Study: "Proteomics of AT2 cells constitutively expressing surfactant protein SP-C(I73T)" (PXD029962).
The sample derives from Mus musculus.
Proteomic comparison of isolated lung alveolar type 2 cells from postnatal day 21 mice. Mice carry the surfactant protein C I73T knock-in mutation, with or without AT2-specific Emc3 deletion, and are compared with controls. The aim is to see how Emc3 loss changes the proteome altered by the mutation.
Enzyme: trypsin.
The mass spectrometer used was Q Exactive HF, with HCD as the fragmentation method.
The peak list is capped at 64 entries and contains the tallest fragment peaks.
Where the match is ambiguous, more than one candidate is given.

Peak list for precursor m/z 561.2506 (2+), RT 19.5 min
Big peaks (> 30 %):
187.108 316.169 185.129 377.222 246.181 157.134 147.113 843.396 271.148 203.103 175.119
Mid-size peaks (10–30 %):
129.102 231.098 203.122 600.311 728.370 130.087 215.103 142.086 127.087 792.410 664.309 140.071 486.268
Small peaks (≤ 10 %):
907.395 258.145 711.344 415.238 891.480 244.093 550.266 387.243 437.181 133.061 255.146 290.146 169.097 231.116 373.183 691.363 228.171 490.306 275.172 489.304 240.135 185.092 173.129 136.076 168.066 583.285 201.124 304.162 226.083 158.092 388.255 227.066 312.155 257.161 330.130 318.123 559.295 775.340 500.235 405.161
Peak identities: 187.108: a2, 843.396: y7-CH4SO, 175.119: y1, 600.311: y5-CH4SO, 728.370: y6-CH4SO, 215.103: b2, 664.309: y5, 486.268: y4-CH4SO, 907.395: y7, 550.266: y4, 437.181: y3, 290.146: y2, 373.183: y3-CH4SO, 158.092: y1-NH3, 330.130: b3, 775.340: y6-NH3
ID: DVDQNLM(ox)DR
Probability: 99%
Competing matches: nothing close
Modifications: oxidation on M7; Chemical formula: C43H72N14O19S; Matched intensity: 29%; Bonds covered: 7 of 8; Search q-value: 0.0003; Protein's organism: Mus musculus; Residues the ladder does not order: D1-V2